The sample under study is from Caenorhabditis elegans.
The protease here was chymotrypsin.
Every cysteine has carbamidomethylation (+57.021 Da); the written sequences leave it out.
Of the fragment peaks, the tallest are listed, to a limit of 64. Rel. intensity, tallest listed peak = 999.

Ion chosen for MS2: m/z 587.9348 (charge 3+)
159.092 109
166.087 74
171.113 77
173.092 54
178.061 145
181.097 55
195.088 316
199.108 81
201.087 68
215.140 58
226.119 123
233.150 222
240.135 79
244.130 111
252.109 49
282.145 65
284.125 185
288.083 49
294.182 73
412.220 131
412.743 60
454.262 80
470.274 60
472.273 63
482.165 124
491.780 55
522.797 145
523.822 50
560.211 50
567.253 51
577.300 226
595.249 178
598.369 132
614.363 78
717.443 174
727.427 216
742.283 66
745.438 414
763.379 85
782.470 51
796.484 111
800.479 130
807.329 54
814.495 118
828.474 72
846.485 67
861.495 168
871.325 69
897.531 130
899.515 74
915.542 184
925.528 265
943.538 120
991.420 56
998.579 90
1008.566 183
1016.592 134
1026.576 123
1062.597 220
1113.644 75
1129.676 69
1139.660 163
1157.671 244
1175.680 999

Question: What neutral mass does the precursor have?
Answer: It comes to 1760.783 Da, via (m/z − 1.00728) × 3.

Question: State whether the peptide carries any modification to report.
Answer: Yes; oxidation on M7.

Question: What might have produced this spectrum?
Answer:
#1 GHGDDIM(ox)EKWPADKF | secure, 99%

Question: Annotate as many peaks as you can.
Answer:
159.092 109 imm(W)
166.087 74 y1
171.113 77 ?
173.092 54 ?
178.061 145 ?
181.097 55 ?
195.088 316 b2
199.108 81 ?
201.087 68 ?
215.140 58 ?
226.119 123 ?
233.150 222 ?
240.135 79 ?
244.130 111 ?
252.109 49 b3
282.145 65 ?
284.125 185 ?
288.083 49 ?
294.182 73 y2
412.220 131 ?
412.743 60 ?
454.262 80 ?
470.274 60 ?
472.273 63 ?
482.165 124 b5
491.780 55 ?
522.797 145 ?
523.822 50 ?
560.211 50 ?
567.253 51 a6
577.300 226 y5
595.249 178 b6
598.369 132 ?
614.363 78 ?
717.443 174 ?
727.427 216 ?
742.283 66 b7
745.438 414 ?
763.379 85 y6
782.470 51 ?
796.484 111 ?
800.479 130 ?
807.329 54 b8-CH4SO
814.495 118 ?
828.474 72 ?
846.485 67 ?
861.495 168 ?
871.325 69 b8
897.531 130 ?
899.515 74 ?
915.542 184 ?
925.528 265 ?
943.538 120 ?
991.420 56 ?
998.579 90 ?
1008.566 183 ?
1016.592 134 ?
1026.576 123 ?
1062.597 220 ?
1113.644 75 ?
1129.676 69 ?
1139.660 163 ?
1157.671 244 ?
1175.680 999 ?